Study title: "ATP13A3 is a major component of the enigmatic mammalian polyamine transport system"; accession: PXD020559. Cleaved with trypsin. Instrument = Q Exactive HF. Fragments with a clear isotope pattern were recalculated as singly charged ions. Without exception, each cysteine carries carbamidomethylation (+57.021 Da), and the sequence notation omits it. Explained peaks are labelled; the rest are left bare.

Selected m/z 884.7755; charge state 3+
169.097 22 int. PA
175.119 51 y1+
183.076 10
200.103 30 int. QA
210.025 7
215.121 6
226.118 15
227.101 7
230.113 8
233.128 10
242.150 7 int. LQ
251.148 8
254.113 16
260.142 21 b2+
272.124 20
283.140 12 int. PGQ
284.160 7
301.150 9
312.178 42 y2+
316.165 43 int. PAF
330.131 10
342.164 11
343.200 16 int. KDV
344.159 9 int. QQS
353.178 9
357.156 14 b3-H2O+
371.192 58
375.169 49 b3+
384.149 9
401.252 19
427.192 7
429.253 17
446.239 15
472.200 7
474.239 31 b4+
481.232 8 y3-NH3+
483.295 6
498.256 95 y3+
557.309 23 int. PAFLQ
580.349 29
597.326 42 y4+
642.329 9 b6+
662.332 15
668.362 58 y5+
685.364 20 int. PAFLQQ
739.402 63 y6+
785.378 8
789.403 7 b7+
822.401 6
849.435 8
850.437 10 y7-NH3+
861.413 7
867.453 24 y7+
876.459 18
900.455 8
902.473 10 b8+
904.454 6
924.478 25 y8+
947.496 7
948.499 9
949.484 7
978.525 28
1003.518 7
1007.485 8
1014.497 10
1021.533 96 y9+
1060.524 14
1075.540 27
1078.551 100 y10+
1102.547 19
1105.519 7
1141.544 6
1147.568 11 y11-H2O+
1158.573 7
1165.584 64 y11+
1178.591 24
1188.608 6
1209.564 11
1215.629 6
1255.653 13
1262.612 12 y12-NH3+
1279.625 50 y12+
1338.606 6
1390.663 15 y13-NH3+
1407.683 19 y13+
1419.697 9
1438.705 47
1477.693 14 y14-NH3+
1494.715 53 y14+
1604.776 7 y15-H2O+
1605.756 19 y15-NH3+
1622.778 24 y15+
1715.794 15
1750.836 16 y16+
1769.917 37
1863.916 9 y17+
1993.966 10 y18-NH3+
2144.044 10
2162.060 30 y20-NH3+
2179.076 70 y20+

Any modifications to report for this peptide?
No modifications to list.

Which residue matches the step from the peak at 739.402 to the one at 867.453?
The separation is 128.051, consistent with glutamine (Q) at residue mass 128.059.

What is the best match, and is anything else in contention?
1. MKDVPAFLQQSQNSGPGQAAVWHR (prob. 0.99)

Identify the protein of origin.
26S proteasome non-ATPase regulatory subunit 13 (Psmd13, A0A098KXC9), residues 1 to 24 (shared; other genes: 1).

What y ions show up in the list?
y1, y2, y3, y4, y5, y6, y7, y8, y9, y10, y11, y12, y13, y14, y15, y16, y17 and y20.

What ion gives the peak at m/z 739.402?
The signal at m/z 739.402 is annotated y6+: the last 6 residues (AAVWHR), charge 1+.